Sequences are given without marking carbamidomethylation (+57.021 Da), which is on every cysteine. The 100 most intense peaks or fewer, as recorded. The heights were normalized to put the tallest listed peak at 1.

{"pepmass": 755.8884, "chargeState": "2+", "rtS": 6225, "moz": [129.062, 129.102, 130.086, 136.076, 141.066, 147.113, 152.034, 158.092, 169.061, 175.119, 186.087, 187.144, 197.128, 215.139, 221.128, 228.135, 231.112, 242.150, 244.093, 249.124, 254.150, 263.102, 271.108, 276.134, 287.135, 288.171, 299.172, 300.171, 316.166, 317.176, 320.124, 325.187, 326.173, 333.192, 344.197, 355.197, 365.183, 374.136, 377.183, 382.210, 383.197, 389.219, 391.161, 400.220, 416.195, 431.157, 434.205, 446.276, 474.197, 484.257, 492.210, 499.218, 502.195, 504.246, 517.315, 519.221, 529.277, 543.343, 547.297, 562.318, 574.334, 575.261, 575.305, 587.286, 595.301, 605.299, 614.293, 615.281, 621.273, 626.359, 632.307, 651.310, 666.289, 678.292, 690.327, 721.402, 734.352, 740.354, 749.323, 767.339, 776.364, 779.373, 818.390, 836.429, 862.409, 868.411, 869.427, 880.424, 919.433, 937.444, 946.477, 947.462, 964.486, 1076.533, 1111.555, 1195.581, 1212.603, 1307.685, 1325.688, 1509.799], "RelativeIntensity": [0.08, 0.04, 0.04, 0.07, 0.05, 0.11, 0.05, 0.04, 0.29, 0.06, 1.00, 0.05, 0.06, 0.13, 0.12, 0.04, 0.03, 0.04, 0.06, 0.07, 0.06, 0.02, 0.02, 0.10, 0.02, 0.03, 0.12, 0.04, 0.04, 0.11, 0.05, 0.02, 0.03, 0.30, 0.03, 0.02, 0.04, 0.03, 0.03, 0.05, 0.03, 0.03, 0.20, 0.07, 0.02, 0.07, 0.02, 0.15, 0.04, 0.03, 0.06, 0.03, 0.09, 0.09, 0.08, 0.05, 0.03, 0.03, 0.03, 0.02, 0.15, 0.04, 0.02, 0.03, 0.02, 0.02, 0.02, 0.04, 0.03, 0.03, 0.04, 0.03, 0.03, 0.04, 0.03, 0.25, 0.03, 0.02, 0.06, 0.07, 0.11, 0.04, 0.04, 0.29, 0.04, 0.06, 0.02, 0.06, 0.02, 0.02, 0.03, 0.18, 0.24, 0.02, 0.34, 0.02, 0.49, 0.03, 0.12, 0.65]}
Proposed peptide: GQITFQDFGALWK 99%
PTMs: none
Elemental formula: C72H103N17O19
Mass error: +0.4 ppm
Share of listed intensity explained: 66%
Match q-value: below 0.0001
Residues the ladder does not order: G1-Q2
Matched peaks: 129.102 y1-18, 130.086 y1-17, 147.113 y1, 158.092 a2, 169.061 b2-17, 186.087 b2, 187.144 int. IT-28, 197.128 int. IT-18, 215.139 int. IT, 221.128 int. TF-28, 231.112 int. TF-18, 242.150 int. QI, 244.093 int. QD, 249.124 int. TF, 263.102 int. DF, 276.134 int. FQ, 299.172 b3, 300.171 int. LW, 316.166 y2-17, 320.124 int. DFG, 333.192 y2, 377.183 int. TFQ, 382.210 b4-18, 383.197 b4-17, 389.219 int. FGAL, 391.161 int. FQD, 400.220 b4, 446.276 y3, 492.210 int. TFQD, 517.315 y4, 529.277 b5-18, 574.334 y5, 721.402 y6, 836.429 y7, 919.433 b8-18, 937.444 b8, 946.477 y8-18, 947.462 y8-17, 964.486 y8, 1111.555 y9, 1195.581 y10-17, 1212.603 y10, 1307.685 y11-18, 1325.688 y11

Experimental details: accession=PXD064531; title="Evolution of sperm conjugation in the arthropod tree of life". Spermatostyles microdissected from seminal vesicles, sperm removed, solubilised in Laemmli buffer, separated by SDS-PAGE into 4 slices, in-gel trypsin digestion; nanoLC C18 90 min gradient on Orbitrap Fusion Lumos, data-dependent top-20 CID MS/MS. The digesting enzyme was trypsin. For these measurements the instrument was Orbitrap Fusion Lumos.